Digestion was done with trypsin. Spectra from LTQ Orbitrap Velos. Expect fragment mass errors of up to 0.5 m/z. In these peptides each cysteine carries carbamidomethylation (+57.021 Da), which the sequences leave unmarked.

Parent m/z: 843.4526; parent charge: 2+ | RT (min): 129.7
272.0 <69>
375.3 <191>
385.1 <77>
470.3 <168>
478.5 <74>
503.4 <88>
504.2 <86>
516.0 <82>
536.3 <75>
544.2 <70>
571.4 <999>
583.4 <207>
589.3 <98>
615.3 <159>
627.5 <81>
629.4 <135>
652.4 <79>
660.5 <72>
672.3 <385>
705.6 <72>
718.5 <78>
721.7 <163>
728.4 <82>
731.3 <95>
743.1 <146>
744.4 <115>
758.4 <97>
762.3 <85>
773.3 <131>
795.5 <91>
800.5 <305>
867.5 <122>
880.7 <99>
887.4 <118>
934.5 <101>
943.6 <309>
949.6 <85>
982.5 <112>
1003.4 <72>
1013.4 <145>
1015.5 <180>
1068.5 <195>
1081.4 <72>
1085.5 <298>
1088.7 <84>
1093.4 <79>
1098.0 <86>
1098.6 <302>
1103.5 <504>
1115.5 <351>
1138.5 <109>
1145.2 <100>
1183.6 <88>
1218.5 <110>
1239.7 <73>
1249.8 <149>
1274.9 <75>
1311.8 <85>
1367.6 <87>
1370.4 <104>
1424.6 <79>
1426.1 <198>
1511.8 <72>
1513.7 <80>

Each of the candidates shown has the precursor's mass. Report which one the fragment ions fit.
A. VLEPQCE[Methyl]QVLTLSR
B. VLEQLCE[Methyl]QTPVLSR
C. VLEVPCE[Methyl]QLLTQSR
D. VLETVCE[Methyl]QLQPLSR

VLEQLCE[Methyl]QTPVLSR, option B.

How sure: 0.90
Labelled peaks:
mz,ion
375.3,y_3
470.3,b_4
571.4,y_5
583.4,b_5
672.3,y_6
728.4,y_12-H2O^2
800.5,y_7
943.6,y_8
1085.5,y_9-H2O
1098.6,b_9-NH3
1103.5,y_9
1115.5,b_9
1424.6,b_12
1511.8,b_13